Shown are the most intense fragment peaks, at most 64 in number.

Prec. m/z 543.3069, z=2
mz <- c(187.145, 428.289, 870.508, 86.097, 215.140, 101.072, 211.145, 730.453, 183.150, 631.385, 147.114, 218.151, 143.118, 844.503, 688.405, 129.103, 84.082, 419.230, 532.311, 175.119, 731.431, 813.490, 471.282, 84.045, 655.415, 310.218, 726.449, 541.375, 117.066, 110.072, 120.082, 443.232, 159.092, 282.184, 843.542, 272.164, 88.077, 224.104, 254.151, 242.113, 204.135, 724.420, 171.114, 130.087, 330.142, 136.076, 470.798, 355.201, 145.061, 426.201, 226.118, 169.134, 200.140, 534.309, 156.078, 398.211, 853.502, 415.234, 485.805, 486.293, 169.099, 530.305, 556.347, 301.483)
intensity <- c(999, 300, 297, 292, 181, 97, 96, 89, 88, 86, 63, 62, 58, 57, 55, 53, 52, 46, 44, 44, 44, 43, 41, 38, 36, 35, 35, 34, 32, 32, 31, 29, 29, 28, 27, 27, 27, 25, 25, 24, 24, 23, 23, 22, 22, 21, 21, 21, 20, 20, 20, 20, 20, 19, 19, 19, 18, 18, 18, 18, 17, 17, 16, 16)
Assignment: (cam)-SPGVAELSLR, probability 30%
Explained peaks: imm L/I (86.097); y8 (844.503); y6 (688.405); y1 (175.119); y9 2+ (471.282); imm E-H2O (84.045); a1 (117.066); b2-H2O (224.104); b2 (242.113); b1 (145.061); p-H2O 2+ (534.309); b4 (398.211)

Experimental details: Sample source (organism): Homo sapiens. Recorded for this sample: material: kidney biopsy, formalin-fixed paraffin-embedded; clinical group: focal segmental glomerulosclerosis (children). Proteins were subjected to digestion with trypsin. Instrument and fragmentation method: Q Exactive HF, HCD.